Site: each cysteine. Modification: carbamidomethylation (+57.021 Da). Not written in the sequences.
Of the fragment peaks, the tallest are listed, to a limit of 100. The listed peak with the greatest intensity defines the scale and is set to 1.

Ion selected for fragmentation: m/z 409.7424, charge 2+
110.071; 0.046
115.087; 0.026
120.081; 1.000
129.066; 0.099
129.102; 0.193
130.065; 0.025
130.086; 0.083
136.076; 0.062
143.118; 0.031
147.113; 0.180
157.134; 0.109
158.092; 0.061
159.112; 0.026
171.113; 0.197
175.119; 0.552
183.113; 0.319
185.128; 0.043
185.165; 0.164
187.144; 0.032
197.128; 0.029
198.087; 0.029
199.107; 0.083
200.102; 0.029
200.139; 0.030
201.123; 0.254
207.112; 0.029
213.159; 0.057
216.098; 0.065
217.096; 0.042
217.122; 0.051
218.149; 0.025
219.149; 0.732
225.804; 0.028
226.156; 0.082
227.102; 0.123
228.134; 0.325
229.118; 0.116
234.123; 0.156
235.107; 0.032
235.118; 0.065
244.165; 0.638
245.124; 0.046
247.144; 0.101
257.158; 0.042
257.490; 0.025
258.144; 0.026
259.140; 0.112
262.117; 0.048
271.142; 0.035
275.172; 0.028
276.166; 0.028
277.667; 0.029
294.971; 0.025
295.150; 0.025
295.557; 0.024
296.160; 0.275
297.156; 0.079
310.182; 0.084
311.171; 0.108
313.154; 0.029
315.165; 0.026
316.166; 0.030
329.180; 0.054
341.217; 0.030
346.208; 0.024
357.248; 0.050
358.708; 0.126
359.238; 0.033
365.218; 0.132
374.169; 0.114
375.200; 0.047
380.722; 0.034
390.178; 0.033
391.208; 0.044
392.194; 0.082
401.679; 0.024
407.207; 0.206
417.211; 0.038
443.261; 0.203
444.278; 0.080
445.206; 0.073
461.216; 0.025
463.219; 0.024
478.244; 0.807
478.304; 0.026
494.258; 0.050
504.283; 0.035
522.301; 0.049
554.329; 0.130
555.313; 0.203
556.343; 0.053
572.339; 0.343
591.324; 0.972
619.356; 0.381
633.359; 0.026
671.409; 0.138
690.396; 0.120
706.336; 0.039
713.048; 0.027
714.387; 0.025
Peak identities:
mz,ion
120.081,imm. F
129.102,y1-H2O
130.086,y1-NH3
147.113,y1
219.149,a2
226.156,y2-H2O
244.165,y2
247.144,b2
277.667,y5-H2O(2+)
297.156,internal-VQS-H2O
311.171,internal-QSL-H2O
315.165,internal-VQS
329.180,internal-QSL
357.248,y3
375.200,b3
444.278,y4
445.206,b4-NH3
554.329,y5-H2O
555.313,y5-NH3
572.339,y5
671.409,y6
Proposed peptides:
  FVQSLPK - high, 99%
Modifications: none; Molecular formula: C39H63N9O10; Explained intensity: 35%; Neutral mass: 817.470 Da; Order not shown by the fragments: none
Likely interfering peptide: GAVLAMTR (2+, m/z 409.73): b2 129.066, y1 175.119, b3 228.134, y2 276.166, b4 341.217, y3 407.207, y4 478.244, y5 591.324, y6 690.396

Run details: The sample was prepared from Phaffia rhodozyma. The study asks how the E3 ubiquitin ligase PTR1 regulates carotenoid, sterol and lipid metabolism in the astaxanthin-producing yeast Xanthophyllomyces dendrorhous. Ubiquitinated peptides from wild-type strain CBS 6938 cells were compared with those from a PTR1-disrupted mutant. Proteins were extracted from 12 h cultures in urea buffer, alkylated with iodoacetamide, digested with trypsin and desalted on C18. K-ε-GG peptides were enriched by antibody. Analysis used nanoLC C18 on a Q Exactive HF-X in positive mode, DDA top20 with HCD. Sample conditions: strain: CBS 6938; material: cells; time: 12 h culture; extract: K-ε-GG ubiquitin remnant peptide enrichment. Protease for the digest: trypsin. The spectra come from Q Exactive HF-X, and fragmentation was by HCD.